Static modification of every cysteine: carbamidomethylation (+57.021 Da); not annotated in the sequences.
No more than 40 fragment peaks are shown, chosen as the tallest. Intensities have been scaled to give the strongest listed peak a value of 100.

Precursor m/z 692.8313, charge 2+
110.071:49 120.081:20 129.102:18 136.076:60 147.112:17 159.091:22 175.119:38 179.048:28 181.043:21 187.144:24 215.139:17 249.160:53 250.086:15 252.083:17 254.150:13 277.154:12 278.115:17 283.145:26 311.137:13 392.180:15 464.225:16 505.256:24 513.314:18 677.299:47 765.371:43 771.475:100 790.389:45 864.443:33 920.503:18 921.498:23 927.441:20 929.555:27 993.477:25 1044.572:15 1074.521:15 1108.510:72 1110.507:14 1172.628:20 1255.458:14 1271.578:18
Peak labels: {"175.119": "y_1 +R", "765.371": "y_6", "864.443": "y_7 +V", "993.477": "y_8 +E", "1108.510": "y_9 +D", "1271.578": "y_10 +Y", "277.154": "b_2 +LY", "392.180": "b_3 +D", "249.160": "a_2", "136.076": "immonium Y"}
Top candidate: LYDEVNMMTIR - 0.99
Modifications: none | Molecular formula: C59H97N15O19S2 | Cleavages seen: 6 of 10 | Precursor neutral mass: 1383.648 Da

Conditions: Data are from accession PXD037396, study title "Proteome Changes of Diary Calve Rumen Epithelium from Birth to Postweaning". The sample was obtained from Bos taurus. The sample: strain: Holstein; material: rumen epithelium. For digestion, trypsin was used. Instrument = Q Exactive HF; fragmentation = HCD.